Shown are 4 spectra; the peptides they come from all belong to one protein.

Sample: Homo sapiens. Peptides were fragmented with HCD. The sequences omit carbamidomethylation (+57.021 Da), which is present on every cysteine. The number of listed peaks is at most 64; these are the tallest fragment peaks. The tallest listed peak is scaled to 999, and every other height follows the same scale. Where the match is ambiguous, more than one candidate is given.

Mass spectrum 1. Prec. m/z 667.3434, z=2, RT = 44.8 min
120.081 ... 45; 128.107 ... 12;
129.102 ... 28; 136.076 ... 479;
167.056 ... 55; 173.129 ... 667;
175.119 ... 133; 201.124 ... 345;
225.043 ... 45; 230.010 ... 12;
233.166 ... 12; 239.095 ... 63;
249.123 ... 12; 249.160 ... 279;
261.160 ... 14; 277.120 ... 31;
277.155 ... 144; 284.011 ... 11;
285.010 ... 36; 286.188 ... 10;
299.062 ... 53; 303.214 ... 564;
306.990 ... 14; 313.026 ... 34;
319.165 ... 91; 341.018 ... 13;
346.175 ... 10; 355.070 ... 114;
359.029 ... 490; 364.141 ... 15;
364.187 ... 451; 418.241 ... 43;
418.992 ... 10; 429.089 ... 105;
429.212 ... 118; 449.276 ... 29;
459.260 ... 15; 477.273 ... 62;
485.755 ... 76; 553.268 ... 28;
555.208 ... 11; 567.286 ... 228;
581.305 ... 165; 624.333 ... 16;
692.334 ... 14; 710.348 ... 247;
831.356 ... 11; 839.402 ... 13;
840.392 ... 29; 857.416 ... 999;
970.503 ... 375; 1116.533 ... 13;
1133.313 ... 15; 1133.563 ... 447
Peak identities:
175.119	y1 +R
303.214	y2 +K
418.241	y3 +D
581.305	y4 +Y
710.348	y5 +E
857.416	y6 +F
429.212	y6^2
970.503	y7 +I
485.755	y7^2
1133.563	y8 +Y
567.286	y8^2
201.124	b2 +SI
364.187	b3 +Y
477.273	b4 +I
286.188	y2-17
692.334	y5-18
839.402	y6-18
840.392	y6-17
1116.533	y8-17
346.175	b3-18
459.260	b4-18
173.129	a2
449.276	a4
233.166	int IF-28
249.123	int FE-28
249.160	int IY-28
261.160	int IF
277.120	int FE
277.155	int IY
553.268	int YIFE
555.208	int FEYD
120.081	imm(F)
136.076	imm(Y)
Proposed sequence: SIYIFEYDKR, probability 99%

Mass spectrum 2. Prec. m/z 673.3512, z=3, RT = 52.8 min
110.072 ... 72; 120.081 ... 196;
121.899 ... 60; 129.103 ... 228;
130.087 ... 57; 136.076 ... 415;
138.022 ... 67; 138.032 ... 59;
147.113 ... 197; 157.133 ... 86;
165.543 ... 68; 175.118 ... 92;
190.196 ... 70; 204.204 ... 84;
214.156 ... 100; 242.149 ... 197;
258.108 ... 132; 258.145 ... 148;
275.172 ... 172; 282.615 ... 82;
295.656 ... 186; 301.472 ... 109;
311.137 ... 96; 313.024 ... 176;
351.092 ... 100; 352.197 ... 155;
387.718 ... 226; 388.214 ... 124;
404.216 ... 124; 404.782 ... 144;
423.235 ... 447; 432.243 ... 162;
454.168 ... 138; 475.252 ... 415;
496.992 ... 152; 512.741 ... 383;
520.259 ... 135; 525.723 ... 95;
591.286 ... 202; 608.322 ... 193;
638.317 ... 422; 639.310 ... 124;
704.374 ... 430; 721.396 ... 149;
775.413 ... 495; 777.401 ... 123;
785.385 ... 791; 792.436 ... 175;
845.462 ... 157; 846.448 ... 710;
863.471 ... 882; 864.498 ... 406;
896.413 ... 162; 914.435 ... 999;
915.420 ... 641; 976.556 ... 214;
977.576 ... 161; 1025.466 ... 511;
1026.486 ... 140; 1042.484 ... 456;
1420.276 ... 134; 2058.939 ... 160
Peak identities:
147.113	y1 +K
275.172	y2 +Q
404.216	y3 +E
475.252	y4 +A
638.317	y5 +Y
785.385	y6 +F
914.435	y7 +E
1042.484	y8 +Q
242.149	b2 +QL
608.322	b6
721.396	b7 +L
792.436	b8 +A
863.471	b9 +A
432.243	b9^2
976.556	b10 +L
129.103	y1-18
130.087	y1-17
258.145	y2-17
896.413	y7-18
1025.466	y8-17
512.741	y8-18^2
520.259	b5-17
591.286	b6-17
295.656	b6-18^2
704.374	b7-17
352.197	b7-18^2
775.413	b8-17
387.718	b8-18^2
388.214	b8-17^2
845.462	b9-18
846.448	b9-17
423.235	b9-18^2
214.156	a2
258.108	int QE
311.137	int FY
110.072	imm(H)
120.081	imm(F)
136.076	imm(Y)
Proposed sequence: QLSAHALAALQEFYAEQK, probability 99%

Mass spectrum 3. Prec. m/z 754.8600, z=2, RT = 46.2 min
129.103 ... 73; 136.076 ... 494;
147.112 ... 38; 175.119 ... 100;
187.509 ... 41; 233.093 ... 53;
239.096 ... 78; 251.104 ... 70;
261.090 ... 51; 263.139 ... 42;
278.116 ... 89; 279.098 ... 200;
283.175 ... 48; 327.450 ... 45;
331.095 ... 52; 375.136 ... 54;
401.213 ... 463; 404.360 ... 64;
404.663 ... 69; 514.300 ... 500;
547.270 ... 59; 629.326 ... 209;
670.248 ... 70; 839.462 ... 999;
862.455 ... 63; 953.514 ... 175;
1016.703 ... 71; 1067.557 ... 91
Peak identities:
175.119	y1 +R
401.213	y3 +PE
514.300	y4 +L
629.326	y5 +D
839.462	y7 +PL
953.514	y8 +N
1067.557	y9 +N
279.098	b2 +YD
670.248	b5 +YNN
261.090	b2-18
251.104	a2
278.116	int YN
136.076	imm(Y)
Proposed sequence: YDYNNPLDLPER, probability 90%

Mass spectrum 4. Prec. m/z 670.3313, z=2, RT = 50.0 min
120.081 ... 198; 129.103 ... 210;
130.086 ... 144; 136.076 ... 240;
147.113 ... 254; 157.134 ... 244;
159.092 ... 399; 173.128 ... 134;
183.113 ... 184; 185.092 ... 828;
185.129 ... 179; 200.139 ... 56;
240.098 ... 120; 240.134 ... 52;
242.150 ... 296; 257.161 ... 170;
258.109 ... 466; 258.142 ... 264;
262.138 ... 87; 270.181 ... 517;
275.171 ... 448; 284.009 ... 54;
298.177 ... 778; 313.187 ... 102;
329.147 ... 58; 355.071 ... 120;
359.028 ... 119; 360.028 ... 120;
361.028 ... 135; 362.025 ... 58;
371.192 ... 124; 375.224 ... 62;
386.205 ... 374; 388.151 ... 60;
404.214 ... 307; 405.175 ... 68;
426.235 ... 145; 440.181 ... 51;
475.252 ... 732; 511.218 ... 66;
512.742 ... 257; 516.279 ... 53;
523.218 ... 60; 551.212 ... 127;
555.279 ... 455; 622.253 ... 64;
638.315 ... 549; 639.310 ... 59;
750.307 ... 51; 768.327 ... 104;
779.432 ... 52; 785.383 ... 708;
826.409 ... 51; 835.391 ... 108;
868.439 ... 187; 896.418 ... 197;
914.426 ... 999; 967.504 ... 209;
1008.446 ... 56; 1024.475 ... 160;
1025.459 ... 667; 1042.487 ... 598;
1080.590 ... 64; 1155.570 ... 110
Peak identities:
147.113	y1 +K
275.171	y2 +Q
404.214	y3 +E
475.252	y4 +A
638.315	y5 +Y
785.383	y6 +F
914.426	y7 +E
1042.487	y8 +Q
1155.570	y9 +L
185.092	b2 +[+42.0106]-AA
298.177	b3 +L
426.235	b4 +Q
555.279	b5 +E
129.103	y1-18
130.086	y1-17
257.161	y2-18
258.142	y2-17
386.205	y3-18
896.418	y7-18
1024.475	y8-18
1025.459	y8-17
512.742	y8-18^2
270.181	a3
157.134	int AL-28
185.129	int AL
240.098	int QE-18
242.150	int LQ
258.109	int QE
313.187	int ALQ
329.147	int AEQ
371.192	int LQE
405.175	int QEF
440.181	int EFY
511.218	int EFYA
120.081	imm(F)
136.076	imm(Y)
Proposed sequence: [+42.0106]-AALQEFYAEQK, probability 99%

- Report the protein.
  EEF1A lysine methyltransferase 1 (EEF1AKMT1, Q8WVE0).

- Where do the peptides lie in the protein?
  QLSAHALAALQEFYAEQK (11-28), AALQEFYAEQK (18-28), SIYIFEYDKR (98-107), YDYNNPLDLPER (118-129).

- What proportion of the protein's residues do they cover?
  19% (40 of 214 residues).